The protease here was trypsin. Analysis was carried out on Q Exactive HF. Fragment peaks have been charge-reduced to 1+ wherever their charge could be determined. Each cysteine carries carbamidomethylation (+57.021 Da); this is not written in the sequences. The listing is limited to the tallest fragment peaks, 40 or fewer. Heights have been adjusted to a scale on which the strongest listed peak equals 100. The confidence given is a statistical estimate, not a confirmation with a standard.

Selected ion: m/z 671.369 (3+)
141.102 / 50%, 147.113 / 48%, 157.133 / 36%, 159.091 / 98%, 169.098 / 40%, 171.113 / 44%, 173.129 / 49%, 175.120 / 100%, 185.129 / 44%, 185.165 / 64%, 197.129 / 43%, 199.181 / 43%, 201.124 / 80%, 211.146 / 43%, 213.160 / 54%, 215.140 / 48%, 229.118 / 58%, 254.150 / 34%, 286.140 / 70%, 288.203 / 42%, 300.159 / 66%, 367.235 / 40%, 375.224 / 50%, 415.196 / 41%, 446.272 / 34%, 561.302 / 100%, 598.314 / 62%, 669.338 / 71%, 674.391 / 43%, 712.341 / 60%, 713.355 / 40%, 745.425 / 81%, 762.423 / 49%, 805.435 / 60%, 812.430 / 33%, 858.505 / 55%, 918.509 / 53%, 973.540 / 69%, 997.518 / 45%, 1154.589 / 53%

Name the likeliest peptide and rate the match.
1. PGLVACALSAVDIALWDLK, probability 98%

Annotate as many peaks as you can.
m/z 561.302: y4
m/z 159.091: Imm-W
m/z 745.425: y6
m/z 669.338: b7
m/z 286.140: AVD internal
m/z 973.540: y8
m/z 300.159: DIA internal
m/z 858.505: y7
m/z 1154.589: b12
m/z 375.224: y3
m/z 147.113: y1
m/z 674.391: y5
m/z 415.196: LWD internal
m/z 367.235: b4